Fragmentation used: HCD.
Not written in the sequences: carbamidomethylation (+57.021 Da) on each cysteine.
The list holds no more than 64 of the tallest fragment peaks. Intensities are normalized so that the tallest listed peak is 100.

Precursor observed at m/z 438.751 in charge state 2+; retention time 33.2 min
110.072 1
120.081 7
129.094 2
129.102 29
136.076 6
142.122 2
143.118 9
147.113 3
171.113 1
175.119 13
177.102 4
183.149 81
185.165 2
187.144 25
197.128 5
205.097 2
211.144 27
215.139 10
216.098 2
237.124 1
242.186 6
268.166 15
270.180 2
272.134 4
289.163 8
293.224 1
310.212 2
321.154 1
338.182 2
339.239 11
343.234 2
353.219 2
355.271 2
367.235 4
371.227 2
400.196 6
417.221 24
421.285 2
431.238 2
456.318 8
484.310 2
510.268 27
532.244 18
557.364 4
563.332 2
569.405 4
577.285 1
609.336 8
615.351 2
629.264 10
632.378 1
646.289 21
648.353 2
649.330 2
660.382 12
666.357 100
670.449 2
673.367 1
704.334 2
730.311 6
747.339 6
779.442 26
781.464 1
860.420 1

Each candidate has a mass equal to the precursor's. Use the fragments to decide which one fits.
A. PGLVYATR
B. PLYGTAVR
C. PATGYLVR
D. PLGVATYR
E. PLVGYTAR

It's D: PLGVATYR. Matched ions (b and y): 6 for A, 4 for B, 2 for C, 9 for D and 7 for E.

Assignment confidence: 99%
Peak identities: 136.076 -> imm(Y); 143.118 -> internal LG-CO; 171.113 -> internal LG; 175.119 -> y1; 183.149 -> a2; 211.144 -> b2; 268.166 -> b3; 270.180 -> internal LGV; 321.154 -> y2-NH3; 338.182 -> y2; 339.239 -> a4; 367.235 -> b4; 510.268 -> y4; 609.336 -> y5; 648.353 -> y6-H2O; 649.330 -> y6-NH3; 666.357 -> y6; 779.442 -> y7